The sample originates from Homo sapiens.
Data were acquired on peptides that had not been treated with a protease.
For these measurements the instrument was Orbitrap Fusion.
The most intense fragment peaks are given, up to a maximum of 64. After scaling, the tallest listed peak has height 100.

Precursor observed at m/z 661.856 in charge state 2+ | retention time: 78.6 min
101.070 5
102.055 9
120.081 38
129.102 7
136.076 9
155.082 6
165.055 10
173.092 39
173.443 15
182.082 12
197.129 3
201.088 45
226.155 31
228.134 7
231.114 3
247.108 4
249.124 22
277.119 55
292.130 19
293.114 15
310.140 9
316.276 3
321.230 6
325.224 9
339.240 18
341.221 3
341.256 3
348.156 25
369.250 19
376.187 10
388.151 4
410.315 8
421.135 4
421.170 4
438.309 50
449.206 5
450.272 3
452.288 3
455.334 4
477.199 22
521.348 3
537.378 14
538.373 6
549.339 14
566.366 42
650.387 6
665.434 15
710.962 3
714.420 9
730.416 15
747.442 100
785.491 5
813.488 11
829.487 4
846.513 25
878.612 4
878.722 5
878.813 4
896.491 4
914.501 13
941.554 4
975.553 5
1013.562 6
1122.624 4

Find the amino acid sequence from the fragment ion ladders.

The precursor appears at m/z 661.856 with charge 2+; its neutral mass is 1321.697 Da.

y series (read from the C-terminus; start 19.018, water plus a proton):
y1 182.082: +163.064 = Y
y2 310.140: +128.058 = Q
y ion 650.387: +340.247 = an open gap
y ion 747.442: +97.055 = P
y ion 846.513: +99.071 = V
y ion 975.553: +129.040 = E
y ion 1122.624: +147.071 = F
Interval from the last y ion to the full peptide (MH+): 200.08 = a mass that would fit A + E, or C + P

In the b series, reading runs from the N-terminus and begins at a proton (1.007):
b2 201.088: +200.081 = a mass that would fit A + E, or C + P
b3 348.156: +147.068 = F
b4 477.199: +129.043 = E
b ion 914.501: +437.302 = an open gap
b ion 1013.562: +99.061 = V
MH+ minus water minus the last b ion: 291.13 = a mass that would fit Q + Y

Across the two ladders, b 914.501 to the complement of y 650.387: 241.18 = a mass that would fit K + L/I

Reading, N- to C-terminus: (200.081 Da)FEVP(241.18 Da)VQY (unresolved stretches are given as masses).

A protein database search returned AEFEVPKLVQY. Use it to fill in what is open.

AE weighs 200.080, for the gap of 200.081.
KL weighs 241.179, for the gap of 241.18.
Calculated mass 1321.692 Da; observed 1321.697 Da.

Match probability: 99%
Matched peaks: immonium Q = 101.070; immonium E = 102.055; immonium F = 120.081; immonium Y = 136.076; a2 = 173.092; y1 = 182.082; int VP = 197.129; b2 = 201.088; int PK = 226.155; int VQ = 228.134; int EF-CO = 249.124; int EF = 277.119; y2-H2O = 292.130; y2-NH3 = 293.114; y2 = 310.140; int VPK = 325.224; int PKL = 339.240; int LVQ = 341.221; int KLV = 341.256; b3 = 348.156; int FEV = 376.187; int VPKL = 438.309; a4 = 449.206; b4 = 477.199; int PKLVQ = 566.366; y5 = 650.387; y6-NH3 = 730.416; y6 = 747.442; y7-NH3 = 829.487; y7 = 846.513; b8-H2O = 896.491; b8 = 914.501; y8 = 975.553; b9 = 1013.562; y9 = 1122.624